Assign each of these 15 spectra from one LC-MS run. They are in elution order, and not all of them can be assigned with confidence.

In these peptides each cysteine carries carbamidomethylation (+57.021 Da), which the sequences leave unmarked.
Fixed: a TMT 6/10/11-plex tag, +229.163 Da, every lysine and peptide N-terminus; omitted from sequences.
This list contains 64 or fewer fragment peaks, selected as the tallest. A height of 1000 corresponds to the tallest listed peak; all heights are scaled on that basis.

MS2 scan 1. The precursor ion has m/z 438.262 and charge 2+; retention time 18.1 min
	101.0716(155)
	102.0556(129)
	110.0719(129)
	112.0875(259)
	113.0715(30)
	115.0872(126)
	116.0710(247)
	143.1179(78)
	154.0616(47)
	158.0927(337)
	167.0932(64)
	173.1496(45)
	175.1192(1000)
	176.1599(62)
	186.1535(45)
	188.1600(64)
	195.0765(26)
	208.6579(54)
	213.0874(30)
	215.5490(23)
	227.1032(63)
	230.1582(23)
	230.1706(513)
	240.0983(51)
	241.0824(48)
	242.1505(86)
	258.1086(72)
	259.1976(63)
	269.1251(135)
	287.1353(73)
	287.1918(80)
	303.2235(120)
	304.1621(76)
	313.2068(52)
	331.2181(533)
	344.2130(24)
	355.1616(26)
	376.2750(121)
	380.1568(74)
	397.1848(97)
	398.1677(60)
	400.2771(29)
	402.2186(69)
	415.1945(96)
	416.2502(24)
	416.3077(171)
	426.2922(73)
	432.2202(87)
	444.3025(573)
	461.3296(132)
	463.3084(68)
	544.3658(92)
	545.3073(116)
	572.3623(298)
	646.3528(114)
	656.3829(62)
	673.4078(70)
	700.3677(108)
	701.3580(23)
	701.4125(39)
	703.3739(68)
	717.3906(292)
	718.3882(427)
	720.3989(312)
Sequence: no confident match

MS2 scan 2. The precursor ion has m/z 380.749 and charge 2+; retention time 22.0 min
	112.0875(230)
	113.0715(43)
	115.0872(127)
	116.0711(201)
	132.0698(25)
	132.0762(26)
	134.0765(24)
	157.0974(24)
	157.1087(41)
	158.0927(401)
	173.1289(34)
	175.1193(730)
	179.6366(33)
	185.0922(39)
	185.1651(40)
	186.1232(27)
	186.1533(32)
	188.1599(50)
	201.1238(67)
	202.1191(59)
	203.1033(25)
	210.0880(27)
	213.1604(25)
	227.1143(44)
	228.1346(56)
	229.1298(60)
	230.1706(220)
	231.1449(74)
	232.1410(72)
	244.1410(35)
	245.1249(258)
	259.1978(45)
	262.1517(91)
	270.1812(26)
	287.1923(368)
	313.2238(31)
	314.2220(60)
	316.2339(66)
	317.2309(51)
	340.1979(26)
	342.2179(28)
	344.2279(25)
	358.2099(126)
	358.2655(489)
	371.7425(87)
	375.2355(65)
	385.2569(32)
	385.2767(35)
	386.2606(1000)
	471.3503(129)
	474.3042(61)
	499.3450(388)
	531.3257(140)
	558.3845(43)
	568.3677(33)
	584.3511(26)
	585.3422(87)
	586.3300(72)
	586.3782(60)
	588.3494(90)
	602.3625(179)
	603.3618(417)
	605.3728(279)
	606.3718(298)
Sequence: none found

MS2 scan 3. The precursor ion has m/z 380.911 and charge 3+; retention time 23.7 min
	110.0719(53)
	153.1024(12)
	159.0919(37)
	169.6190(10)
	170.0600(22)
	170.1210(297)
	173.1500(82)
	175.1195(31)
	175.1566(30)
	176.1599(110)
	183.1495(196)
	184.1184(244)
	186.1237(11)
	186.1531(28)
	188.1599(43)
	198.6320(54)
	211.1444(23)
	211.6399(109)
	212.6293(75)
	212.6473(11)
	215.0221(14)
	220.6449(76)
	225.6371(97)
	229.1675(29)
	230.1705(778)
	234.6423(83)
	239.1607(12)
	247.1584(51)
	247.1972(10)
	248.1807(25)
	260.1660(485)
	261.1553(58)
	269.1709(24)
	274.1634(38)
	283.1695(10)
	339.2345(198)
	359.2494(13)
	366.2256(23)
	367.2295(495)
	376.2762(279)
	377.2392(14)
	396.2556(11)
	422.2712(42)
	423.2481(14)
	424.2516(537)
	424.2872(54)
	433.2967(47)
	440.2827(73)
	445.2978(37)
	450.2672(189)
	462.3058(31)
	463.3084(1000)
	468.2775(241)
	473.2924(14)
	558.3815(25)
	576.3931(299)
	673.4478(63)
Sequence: no confident match

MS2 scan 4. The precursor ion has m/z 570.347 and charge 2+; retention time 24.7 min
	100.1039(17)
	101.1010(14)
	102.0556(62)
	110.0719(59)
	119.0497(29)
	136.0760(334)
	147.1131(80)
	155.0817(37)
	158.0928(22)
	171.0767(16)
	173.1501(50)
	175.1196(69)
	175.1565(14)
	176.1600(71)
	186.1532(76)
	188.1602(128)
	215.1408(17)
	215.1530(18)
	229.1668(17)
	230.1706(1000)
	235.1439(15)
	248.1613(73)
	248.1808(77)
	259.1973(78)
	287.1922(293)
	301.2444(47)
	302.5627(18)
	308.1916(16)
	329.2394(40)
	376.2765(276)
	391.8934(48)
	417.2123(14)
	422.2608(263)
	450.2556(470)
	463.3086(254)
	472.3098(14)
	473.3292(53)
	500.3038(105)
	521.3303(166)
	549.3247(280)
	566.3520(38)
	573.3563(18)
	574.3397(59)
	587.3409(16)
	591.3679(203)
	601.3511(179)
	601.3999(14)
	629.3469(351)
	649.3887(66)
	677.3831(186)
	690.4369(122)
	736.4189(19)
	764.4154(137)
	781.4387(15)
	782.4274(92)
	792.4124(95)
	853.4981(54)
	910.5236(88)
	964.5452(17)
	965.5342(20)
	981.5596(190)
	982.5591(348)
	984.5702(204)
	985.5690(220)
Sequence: none found

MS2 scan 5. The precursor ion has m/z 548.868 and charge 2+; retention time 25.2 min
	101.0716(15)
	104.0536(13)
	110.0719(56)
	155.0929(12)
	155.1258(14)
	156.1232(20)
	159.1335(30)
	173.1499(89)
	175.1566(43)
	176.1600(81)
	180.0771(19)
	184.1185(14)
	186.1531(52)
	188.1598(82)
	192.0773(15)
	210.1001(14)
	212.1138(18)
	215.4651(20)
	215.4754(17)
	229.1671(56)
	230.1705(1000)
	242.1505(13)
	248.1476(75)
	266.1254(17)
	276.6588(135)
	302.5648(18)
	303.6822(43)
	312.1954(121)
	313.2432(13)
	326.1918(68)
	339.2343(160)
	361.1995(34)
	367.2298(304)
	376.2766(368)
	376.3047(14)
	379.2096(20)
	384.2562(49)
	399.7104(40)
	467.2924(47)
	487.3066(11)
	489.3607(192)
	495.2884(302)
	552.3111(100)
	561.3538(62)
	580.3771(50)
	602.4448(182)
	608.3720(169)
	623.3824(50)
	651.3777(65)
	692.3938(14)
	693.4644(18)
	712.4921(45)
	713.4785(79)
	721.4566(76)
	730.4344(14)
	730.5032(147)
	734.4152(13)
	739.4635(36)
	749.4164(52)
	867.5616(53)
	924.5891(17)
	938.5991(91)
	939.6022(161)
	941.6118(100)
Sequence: unidentified

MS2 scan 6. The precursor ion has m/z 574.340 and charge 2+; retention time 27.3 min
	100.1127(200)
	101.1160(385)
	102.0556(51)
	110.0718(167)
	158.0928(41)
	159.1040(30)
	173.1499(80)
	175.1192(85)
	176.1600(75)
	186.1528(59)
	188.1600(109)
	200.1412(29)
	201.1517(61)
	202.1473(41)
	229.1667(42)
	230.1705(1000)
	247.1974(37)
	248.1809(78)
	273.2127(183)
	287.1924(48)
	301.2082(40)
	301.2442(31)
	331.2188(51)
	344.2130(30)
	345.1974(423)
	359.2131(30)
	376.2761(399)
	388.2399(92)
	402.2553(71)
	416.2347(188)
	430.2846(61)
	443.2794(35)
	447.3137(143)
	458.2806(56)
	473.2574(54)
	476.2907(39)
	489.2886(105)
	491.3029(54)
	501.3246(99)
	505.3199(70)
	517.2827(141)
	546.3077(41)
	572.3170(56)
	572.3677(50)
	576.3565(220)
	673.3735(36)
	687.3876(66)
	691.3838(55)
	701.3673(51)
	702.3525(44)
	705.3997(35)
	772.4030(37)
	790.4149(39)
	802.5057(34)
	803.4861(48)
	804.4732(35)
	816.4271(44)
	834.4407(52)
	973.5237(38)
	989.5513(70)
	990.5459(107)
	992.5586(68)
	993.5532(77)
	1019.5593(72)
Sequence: GGLDEAK (prob. 95%)
Fragment matches:
102.0556 imm E
230.1705 whole tag
287.1924 b1
344.2130 b2
376.2761 y1
430.2846 y2-17
447.3137 y2
576.3565 y3
673.3735 y4-18
691.3838 y4
701.3673 b5
772.4030 b6
804.4732 y5

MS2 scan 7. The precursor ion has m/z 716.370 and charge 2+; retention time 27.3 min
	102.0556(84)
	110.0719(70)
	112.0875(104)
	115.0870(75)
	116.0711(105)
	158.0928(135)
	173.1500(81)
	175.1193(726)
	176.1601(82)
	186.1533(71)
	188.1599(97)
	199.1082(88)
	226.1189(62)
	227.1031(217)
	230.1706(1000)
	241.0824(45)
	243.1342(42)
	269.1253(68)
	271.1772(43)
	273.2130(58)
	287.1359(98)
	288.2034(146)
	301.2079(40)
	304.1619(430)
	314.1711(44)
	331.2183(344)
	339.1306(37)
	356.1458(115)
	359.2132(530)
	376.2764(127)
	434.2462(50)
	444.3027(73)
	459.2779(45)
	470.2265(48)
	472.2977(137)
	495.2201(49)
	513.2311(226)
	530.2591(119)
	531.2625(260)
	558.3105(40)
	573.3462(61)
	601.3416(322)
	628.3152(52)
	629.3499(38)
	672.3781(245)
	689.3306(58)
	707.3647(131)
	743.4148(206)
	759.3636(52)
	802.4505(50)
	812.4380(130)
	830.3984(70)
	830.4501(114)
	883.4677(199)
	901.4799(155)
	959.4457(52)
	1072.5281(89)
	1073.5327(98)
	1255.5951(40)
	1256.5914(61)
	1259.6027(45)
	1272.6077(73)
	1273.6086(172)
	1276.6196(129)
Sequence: no reliable match

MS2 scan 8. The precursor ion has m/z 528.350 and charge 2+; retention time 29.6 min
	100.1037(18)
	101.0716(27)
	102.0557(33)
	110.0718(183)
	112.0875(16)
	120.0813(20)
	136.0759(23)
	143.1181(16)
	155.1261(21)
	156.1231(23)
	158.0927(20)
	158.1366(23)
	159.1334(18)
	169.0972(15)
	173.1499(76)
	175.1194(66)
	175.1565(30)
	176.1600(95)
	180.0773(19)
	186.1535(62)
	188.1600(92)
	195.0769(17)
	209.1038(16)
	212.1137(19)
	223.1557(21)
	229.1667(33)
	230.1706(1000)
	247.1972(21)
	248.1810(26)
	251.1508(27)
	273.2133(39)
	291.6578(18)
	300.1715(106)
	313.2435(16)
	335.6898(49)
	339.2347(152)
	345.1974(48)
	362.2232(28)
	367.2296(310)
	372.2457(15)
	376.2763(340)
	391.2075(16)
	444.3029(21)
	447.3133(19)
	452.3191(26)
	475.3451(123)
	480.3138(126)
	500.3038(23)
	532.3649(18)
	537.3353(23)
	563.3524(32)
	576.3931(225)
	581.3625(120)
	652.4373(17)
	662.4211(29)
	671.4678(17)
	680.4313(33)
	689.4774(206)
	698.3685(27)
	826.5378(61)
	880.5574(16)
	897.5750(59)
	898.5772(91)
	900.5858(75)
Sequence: no reliable match

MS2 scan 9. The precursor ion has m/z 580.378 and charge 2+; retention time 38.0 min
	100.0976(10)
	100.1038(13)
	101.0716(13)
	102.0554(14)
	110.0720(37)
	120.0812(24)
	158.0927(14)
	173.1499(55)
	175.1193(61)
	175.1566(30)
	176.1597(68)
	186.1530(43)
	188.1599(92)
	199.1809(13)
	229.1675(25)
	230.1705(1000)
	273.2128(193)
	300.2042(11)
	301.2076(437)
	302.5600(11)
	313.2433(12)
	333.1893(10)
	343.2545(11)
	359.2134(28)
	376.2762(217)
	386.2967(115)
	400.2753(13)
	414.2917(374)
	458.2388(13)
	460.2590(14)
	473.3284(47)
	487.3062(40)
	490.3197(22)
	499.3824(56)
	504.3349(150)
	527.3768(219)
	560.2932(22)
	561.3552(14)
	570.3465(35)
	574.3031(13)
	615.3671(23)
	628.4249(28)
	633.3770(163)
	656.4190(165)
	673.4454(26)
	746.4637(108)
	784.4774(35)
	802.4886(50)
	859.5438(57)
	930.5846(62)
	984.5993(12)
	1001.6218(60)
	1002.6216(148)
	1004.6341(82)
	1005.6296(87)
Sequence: no peptide assigned

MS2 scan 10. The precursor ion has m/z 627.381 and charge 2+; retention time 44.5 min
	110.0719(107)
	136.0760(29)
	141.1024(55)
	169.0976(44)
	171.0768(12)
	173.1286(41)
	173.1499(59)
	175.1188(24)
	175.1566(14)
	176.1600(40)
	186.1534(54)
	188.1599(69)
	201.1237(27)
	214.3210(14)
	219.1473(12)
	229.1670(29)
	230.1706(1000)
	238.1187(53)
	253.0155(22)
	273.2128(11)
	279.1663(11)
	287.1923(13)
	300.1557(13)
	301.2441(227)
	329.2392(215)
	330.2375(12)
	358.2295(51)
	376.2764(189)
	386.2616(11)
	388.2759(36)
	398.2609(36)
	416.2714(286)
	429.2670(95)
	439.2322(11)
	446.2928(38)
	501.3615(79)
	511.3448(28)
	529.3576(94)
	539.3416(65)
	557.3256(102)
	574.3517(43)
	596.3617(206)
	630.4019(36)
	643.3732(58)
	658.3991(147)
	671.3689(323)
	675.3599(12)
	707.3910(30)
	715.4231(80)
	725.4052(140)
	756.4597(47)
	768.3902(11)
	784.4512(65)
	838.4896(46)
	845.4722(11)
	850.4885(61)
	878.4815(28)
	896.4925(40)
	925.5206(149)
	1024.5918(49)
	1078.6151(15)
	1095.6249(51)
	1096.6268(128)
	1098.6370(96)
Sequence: no reliable match

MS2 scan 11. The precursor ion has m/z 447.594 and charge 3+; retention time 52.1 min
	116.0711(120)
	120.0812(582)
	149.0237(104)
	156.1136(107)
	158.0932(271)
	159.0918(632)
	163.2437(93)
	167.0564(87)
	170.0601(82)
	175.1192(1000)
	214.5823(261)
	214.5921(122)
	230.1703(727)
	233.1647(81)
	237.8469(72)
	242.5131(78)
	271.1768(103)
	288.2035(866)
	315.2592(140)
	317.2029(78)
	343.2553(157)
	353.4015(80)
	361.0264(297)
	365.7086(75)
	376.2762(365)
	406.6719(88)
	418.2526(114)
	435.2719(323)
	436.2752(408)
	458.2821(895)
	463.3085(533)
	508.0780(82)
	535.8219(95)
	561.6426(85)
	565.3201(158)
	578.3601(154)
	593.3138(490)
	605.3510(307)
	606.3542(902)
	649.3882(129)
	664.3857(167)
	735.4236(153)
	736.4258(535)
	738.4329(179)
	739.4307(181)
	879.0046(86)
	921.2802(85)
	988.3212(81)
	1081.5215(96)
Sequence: no reliable match

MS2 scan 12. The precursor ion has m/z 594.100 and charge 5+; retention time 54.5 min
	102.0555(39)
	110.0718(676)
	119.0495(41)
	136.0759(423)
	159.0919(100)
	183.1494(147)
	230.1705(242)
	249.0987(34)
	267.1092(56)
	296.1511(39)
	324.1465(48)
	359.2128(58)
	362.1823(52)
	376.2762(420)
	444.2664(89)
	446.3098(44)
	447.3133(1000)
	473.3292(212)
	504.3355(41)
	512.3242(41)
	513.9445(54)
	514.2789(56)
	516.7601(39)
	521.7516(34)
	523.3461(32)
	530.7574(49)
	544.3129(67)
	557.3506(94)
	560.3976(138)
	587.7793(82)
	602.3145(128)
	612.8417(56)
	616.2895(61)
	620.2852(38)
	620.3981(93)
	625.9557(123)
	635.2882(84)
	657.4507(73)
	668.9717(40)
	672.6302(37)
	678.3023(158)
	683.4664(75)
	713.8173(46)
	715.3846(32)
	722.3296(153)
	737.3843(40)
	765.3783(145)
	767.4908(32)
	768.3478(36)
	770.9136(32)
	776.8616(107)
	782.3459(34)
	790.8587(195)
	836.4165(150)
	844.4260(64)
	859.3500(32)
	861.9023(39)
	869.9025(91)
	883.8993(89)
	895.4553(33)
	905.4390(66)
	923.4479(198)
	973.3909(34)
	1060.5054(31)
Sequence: unassigned

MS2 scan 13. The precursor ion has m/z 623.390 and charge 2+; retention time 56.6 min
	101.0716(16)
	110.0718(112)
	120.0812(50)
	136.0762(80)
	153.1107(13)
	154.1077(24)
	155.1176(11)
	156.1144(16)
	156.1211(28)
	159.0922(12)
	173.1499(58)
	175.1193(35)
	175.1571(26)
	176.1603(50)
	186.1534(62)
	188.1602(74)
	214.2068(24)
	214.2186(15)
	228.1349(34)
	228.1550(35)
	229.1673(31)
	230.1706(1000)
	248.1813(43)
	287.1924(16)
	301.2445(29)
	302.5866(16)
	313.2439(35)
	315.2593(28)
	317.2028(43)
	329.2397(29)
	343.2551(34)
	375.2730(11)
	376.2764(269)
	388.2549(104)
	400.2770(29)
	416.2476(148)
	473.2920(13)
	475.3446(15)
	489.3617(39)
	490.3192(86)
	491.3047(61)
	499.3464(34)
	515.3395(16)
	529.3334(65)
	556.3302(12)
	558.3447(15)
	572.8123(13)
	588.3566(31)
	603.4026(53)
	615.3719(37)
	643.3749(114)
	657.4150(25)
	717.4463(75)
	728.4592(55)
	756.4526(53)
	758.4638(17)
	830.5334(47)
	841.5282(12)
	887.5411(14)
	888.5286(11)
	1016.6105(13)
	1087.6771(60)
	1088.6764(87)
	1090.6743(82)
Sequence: unidentified

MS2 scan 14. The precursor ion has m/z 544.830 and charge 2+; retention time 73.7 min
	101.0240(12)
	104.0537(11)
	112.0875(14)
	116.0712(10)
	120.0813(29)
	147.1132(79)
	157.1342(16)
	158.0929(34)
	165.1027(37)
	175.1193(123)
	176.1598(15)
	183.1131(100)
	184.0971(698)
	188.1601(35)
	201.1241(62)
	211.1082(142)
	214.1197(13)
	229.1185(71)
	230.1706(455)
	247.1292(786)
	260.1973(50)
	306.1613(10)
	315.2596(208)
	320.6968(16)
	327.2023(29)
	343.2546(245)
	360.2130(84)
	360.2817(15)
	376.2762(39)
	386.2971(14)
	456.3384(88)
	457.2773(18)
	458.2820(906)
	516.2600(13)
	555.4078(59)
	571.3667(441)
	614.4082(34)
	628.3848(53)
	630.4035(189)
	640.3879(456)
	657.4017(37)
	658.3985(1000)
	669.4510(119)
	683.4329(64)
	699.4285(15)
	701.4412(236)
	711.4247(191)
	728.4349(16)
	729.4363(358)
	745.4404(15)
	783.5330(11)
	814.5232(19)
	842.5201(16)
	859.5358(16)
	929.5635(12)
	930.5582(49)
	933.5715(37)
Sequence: unknown

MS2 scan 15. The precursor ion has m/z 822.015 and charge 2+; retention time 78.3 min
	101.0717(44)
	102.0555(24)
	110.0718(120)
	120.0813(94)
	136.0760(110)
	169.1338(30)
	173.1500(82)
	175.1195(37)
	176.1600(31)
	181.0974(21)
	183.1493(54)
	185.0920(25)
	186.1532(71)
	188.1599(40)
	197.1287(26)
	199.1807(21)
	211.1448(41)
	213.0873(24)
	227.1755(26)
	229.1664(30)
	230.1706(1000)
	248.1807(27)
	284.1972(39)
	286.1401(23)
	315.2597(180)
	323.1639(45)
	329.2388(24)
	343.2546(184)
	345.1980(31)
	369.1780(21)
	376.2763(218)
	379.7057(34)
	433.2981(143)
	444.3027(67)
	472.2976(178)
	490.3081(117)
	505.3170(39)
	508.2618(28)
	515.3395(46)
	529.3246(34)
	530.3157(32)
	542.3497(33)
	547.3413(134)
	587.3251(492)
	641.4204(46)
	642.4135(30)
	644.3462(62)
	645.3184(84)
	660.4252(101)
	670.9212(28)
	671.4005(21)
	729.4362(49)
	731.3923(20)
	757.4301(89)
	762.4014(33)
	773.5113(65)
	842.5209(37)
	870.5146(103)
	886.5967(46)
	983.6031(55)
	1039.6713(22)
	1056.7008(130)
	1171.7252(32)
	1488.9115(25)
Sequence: unidentified

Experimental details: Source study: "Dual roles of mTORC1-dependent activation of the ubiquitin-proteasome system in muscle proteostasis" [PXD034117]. Sample: Mus musculus. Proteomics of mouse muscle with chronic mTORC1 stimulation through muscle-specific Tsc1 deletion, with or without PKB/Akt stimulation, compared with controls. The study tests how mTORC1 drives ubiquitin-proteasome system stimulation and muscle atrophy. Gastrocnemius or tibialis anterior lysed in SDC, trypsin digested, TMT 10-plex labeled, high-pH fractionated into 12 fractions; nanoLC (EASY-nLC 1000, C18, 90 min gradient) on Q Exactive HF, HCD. Experimental condition: material: skeletal muscle. The protein sample was treated with trypsin for digestion. Instrument: Q Exactive HF.